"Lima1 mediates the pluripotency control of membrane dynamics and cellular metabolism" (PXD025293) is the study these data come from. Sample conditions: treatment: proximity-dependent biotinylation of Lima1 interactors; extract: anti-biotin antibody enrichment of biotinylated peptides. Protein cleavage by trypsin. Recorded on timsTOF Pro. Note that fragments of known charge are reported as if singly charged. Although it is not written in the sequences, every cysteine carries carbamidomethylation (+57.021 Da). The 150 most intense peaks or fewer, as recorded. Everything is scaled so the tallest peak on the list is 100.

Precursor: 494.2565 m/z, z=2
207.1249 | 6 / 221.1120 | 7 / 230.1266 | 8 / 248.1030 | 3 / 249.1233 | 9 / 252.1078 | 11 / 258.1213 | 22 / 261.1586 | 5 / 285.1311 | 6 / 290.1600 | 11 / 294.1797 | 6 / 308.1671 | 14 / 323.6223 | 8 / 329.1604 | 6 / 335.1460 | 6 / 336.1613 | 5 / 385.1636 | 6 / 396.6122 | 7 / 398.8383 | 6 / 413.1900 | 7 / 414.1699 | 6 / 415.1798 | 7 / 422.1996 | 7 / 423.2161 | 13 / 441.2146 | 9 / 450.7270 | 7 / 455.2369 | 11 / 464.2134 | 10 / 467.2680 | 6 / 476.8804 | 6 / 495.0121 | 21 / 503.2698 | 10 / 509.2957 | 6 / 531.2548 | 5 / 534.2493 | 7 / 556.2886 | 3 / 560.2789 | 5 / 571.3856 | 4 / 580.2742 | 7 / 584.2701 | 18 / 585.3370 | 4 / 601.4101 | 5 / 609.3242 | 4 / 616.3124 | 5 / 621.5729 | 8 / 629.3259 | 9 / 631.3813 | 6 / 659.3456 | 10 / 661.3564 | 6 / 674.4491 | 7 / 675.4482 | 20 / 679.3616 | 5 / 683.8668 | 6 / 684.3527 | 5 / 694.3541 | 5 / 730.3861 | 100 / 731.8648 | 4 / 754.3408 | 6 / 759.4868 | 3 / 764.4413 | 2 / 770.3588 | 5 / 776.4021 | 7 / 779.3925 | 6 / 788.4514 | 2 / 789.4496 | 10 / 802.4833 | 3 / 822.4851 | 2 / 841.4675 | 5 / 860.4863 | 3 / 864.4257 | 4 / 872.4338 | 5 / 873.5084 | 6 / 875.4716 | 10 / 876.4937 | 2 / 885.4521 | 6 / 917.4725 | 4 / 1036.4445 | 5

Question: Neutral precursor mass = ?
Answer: 986.498 Da, which is the difference m/z − 1.00728 multiplied by 2.

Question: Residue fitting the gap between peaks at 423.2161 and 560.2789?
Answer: The residue mass of histidine (H) is 137.0589, which matches the gap of 137.0628.

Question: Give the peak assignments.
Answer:
mz,ion
230.1266,a2
258.1213,b2
308.1671,int(AVH)
329.1604,b3
423.2161,y3
455.2369,int(AVHF)
560.2789,y4
659.3456,y5
694.3541,b6-H2O
730.3861,y6

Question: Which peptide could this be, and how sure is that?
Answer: AWAVHFEK
Confidence in the match: 90%
Other contenders: none in contention

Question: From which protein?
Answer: Large subunit GTPase 1 homolog (Lsg1, Q3UM18), residues 224 to 231.

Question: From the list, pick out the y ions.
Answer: y3, y4, y5 and y6.

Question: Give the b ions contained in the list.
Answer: b2 and b3.

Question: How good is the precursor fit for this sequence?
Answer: The computed m/z is 494.2560; the error is therefore +1.1 ppm.